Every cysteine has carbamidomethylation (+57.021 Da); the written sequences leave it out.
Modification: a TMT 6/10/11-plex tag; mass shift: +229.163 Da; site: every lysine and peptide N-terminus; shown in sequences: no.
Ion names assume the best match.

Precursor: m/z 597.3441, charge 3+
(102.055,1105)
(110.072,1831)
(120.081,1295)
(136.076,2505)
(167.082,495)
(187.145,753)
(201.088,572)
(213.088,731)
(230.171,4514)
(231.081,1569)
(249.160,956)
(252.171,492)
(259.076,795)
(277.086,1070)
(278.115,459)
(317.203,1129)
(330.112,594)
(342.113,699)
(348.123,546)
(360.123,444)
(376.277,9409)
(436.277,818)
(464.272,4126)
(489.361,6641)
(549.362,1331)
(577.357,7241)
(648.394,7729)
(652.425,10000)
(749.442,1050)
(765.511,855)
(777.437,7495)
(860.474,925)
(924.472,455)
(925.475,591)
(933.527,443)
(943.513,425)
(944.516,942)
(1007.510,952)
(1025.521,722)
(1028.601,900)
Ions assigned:
376.277 → y1
489.361 → y2
652.425 → y3
765.511 → y4
317.203 → b1
464.272 → b2
577.357 → b3
648.394 → b4
777.437 → b5
924.472 → b6
1025.521 → b7
860.474 → b6-CH4SO
1007.510 → b7-H2O
436.277 → a2
549.362 → a3
749.442 → a5
201.088 → int(AE)
259.076 → int(EM(+15.99)-H2O)
277.086 → int(EM(+15.99))
330.112 → int(AEM(+15.99)-H2O)
348.123 → int(AEM(+15.99))
102.055 → Imm-E
120.081 → Imm-F
136.076 → Imm-Y
230.171 → cleaved tag
Assignment: SFIAEM(+15.99)TIYIK (high, 99%)
PTMs: oxidation on M6; Chemical formula: C78[13C]8H138N14[15N]2O22S; Explained intensity: 86%; Bonds covered: 10 of 10; Protein: ATP-dependent RNA helicase A (DHX9, Q08211); Position in protein: 210-220; Organism: Homo sapiens; Observed mass: 1789.010 Da

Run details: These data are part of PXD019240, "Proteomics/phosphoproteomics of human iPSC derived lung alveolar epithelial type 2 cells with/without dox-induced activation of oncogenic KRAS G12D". The sample analysed here came from Homo sapiens. Conditions of this sample: strain: iPSC line with NKX2-1 GFP and SFTPC tdTomato reporters; material: iPSC-derived alveolar epithelial type 2 cells; genotype: doxycycline-inducible KRAS G12D in AAVS1; extract: whole proteome; tmt mix: doxycycline vs vehicle. Digestion of the proteins employed trypsin. Measurements were performed with Q Exactive HF-X as the instrument. Processing: isotope clusters collapsed and converted to charge 1; other peaks left as measured.